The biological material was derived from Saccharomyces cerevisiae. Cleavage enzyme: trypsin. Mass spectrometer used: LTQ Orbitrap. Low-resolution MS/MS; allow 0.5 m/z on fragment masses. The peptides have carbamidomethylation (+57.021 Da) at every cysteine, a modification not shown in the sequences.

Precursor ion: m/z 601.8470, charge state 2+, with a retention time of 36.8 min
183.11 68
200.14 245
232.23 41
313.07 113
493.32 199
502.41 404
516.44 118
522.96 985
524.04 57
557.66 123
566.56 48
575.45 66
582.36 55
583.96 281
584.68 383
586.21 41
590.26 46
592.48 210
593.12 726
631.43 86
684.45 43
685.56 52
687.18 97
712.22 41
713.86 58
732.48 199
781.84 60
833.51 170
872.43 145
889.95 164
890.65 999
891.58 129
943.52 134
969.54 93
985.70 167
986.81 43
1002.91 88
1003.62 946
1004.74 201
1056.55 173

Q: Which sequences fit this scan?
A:
* AQIGTTDLHIK[Label:13C(6)]	firm, 99%

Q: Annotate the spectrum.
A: 183.11 b2-NH3, 200.14 b2, 313.07 b3, 493.32 y9-H2O^2, 502.41 y9^2, 516.44 y4, 566.56 y10^2, 593.12 precursor-H2O^2, 631.43 y5, 732.48 y6, 833.51 y7, 872.43 y8-H2O, 890.65 y8, 891.58 y8 13C, 985.70 y9-H2O, 986.81 y9-H2O 13C, 1003.62 y9, 1004.74 y9 13C